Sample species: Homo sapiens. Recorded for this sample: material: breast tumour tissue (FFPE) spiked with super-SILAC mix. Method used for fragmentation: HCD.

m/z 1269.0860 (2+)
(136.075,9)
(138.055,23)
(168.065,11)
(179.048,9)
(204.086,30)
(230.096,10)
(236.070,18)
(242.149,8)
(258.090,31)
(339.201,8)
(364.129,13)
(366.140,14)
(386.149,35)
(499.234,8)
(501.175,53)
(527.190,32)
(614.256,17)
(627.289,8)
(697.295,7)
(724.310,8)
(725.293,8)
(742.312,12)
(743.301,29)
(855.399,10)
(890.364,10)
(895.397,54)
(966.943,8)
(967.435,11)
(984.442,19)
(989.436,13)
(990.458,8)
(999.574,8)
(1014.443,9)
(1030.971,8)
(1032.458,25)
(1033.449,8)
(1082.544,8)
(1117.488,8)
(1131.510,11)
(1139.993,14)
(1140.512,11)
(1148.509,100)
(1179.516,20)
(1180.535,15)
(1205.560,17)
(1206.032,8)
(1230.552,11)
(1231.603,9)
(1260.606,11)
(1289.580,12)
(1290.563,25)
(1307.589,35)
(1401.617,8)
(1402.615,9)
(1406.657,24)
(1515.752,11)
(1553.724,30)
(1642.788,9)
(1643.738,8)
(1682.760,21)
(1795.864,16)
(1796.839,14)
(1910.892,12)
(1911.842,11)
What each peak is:
179.048 → y1
236.070 → y2
364.129 → y4
527.190 → y5
697.295 → y7
895.397 → y9
1032.458 → y10
1179.516 → y11
1307.589 → y12
1406.657 → y13
1553.724 → y14
1682.760 → y15
1795.864 → y16
1910.892 → y17
1148.509 → y20++
242.149 → b3
339.201 → b4
499.234 → b5
627.289 → b6
742.312 → b7
855.399 → b8
984.442 → b9
1131.510 → b10
1642.788 → b14
1014.443 → y10-H2O
1289.580 → y12-H2O
1290.563 → y12-NH3
1139.993 → y20-NH3++
724.310 → b7-H2O
725.293 → b7-NH3
967.435 → b9-NH3
230.096 → internal-PC(+57.02)-CO
258.090 → internal-PC(+57.02)
386.149 → internal-PC(+57.02)Q
501.175 → internal-PC(+57.02)QD
614.256 → internal-PC(+57.02)QDL
743.301 → internal-PC(+57.02)QDLE
136.075 → immonium Y
Suggested sequence: AGLPC(+57.02)QDLEFVQFHPTGIYGAGC(+57.02)
How sure: 0.99
Mods: carbamidomethylation on C5 and carbamidomethylation on C23
Molecular formula: C113H165N29O34S2
Calculated monoisotopic mass: 2536.1515 Da
Explained intensity: 72%
Protein match: Succinate dehydrogenase [ubiquinone] flavoprotein subunit, mitochondrial (SDHA, P31040)
Taxon: Homo sapiens
Order not shown by the fragments: A1-L3, P15-T16, G17-I18, G20-A21